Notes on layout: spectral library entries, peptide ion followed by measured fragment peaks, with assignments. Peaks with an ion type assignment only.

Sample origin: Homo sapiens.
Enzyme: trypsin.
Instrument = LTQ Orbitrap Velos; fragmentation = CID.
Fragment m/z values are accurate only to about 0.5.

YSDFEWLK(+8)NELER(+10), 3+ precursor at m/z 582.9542
'223.16' '5' (a2)
'251.17' '6' (b2)
'427.26' '8' (y3)
'553.12' '19' (y8++)
'556.43' '6' (y4)
'617.70' '13' (y9++)
'670.39' '12' (y5)
'671.42' '7' (y5 iso1)
'691.55' '33' (y10++)
'748.73' '100' (y11++)
'783.65' '11' (y12-H2O++)
'792.29' '78' (y12++)
'806.48' '5' (y6)
Probability correct: 0.99

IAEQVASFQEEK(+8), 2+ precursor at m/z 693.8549
'395.21' '7' (y3-H2O)
'413.17' '6' (y3)
'442.15' '6' (b4)
'513.19' '6' (a5)
'541.19' '14' (y4 or b5)
'612.28' '8' (b6)
'757.43' '6' (y6-H2O)
'775.31' '55' (y6)
'776.34' '18' (y6 iso1)
'846.35' '100' (y7)
'847.35' '29' (y7 iso1)
'945.38' '26' (y8)
'946.36' '14' (y8 iso1)
'1073.40' '9' (y9)
'1074.35' '6' (y9 iso1)
'1202.51' '8' (y10)
Probability correct: 0.99

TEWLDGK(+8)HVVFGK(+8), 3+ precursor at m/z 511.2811
'203.10' '6' (a2)
'231.11' '8' (b2)
'347.89' '3' (y6++)
'359.28' '3' (y3)
'417.22' '4' (b3)
'444.33' '11' (y8++)
'458.28' '5' (y4)
'557.35' '4' (y5)
'558.41' '22' (y10++)
'642.54' '16' (y11-H2O++)
'651.47' '100' (y11++)
'694.40' '6' (y6)
'715.99' '4' (y12++)
'887.52' '3' (y8)
'1002.47' '4' (y9)
Probability correct: 0.99